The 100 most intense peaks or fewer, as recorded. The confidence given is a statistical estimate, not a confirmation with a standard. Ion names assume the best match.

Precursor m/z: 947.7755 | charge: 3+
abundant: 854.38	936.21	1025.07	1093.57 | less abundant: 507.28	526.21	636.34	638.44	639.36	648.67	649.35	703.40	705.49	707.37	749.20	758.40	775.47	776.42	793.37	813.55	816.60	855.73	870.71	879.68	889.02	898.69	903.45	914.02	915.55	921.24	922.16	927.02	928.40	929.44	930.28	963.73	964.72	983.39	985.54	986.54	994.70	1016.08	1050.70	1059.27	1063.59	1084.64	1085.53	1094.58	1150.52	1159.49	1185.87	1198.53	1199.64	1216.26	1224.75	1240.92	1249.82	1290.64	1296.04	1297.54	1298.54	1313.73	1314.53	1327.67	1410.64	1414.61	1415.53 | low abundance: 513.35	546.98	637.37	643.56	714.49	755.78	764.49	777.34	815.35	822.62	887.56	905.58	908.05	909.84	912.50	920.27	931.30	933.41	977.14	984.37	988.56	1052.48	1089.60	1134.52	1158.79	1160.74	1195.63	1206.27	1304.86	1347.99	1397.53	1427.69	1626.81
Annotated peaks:
507.28: y4
636.34: y5
707.37: y6
854.38: y7
983.39: y8
1198.53: y10
1327.67: y11
1414.61: y12
764.49: y13 2+
1025.07: y18 2+
1093.57: y19 2+
1185.87: y21 2+
1313.73: y24 2+
793.37: b8
1427.69: b14
714.49: b14 2+
930.28: b18 2+
1224.75: b23 2+
1397.53: y12-NH3
526.21: b6-NH3
775.47: b8-H2O
929.44: b10-H2O
1297.54: b13-NH3
705.49: b14-H2O 2+
813.55: b16-H2O 2+
985.54: b19-H2O 2+
1059.27: b20-H2O 2+
1084.64: y19-H2O 2+ or y9
1150.52: b12-NH3 or y20 2+
1159.49: b22-NH3 2+ or b22-H2O 2+
1296.04: b24-NH3 2+ or b24-H2O 2+
637.37: y5 isotope
984.37: y8 isotope
1199.64: y10 isotope
1298.54: b13-NH3 isotope
1415.53: y12 isotope
Best hit: QSGAQAIHPGYGFLSENTEFAELC[+57.0215]SK
Assignment confidence: 99%
Theoretical neutral mass: 2840.3076 Da
Mass error: -1.0 ppm
Matched intensity: 49%
Cleavages seen: 14 of 25
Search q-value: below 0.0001
Neutral mass: 2840.305 Da
Order not shown by the fragments: Q1-S2, G3-Q5, A6-I7, P9-F13, N17-T18, C24-K26

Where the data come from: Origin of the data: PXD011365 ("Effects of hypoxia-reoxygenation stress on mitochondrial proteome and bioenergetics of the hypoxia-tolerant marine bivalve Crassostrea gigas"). Organism(s): Magallana gigas. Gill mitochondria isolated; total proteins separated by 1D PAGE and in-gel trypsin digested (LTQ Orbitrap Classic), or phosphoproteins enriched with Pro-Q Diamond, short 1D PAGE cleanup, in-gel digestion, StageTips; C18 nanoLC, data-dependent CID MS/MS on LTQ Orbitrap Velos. Digested with trypsin. The fragment scans are low resolution (about ±0.5 m/z).